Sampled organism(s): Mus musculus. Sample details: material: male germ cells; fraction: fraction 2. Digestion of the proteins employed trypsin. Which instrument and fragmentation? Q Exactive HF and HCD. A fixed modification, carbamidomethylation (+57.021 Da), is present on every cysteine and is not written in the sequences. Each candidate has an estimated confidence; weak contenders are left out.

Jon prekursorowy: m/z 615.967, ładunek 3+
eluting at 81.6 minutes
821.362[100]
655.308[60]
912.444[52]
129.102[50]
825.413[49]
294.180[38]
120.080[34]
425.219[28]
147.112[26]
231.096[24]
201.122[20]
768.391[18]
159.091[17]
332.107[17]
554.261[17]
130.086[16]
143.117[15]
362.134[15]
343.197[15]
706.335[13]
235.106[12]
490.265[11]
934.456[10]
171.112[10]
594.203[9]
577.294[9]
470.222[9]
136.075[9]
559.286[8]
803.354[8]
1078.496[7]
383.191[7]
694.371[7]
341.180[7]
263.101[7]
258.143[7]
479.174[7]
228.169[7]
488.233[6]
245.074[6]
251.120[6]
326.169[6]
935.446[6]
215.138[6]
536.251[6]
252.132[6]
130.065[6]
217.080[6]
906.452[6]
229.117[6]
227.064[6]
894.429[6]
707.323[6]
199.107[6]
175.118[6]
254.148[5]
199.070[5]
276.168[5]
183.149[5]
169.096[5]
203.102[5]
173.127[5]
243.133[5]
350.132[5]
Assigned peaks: 147.112 is y1 +K, 294.180 is y2 +F, 425.219 is y3 +M, 554.261 is y4 +E, 655.308 is y5 +T, 768.391 is y6 +L, 825.413 is y7 +G, 912.444 is y8 +S, 228.169 is b2 +KV, 343.197 is b3 +D, 490.265 is b4 +F, 577.294 is b5 +S, 706.335 is b6 +E, 821.362 is b7 +D, 1078.496 is b10 +LSG, 129.102 is y1-H2O, 130.086 is y1-NH3, 276.168 is y2-H2O, 536.251 is y4-H2O, 894.429 is y8-H2O, 326.169 is b3-NH3, 559.286 is b5-H2O, 803.354 is b7-H2O, 143.117 is internal GL-CO, 171.112 is internal GL, 173.127 is internal LS-CO, 199.070 is internal SE-H2O, 201.122 is internal LS, 203.102 is internal TE-CO, 215.138 is internal LT, 217.080 is internal SE, 227.064 is internal ED-H2O, 229.117 is internal DL, 231.096 is internal TE, 235.106 is internal FS, 245.074 is internal ED, 258.143 is internal LSG, 263.101 is internal DF, 332.107 is internal SED, 350.132 is internal DFS, 362.134 is internal TEM, 479.174 is internal DFSE, 120.080 is Imm-F
Sequence: KVDFSEDLSGLTEMFK, probability 0.99
Formula: C82H128N18O28S
Intensity explained: 84%
Bond coverage: 14 of 15
Protein's organism: Mus musculus
Neutral mass: 1844.879 Da
Order not shown by the fragments: K1-V2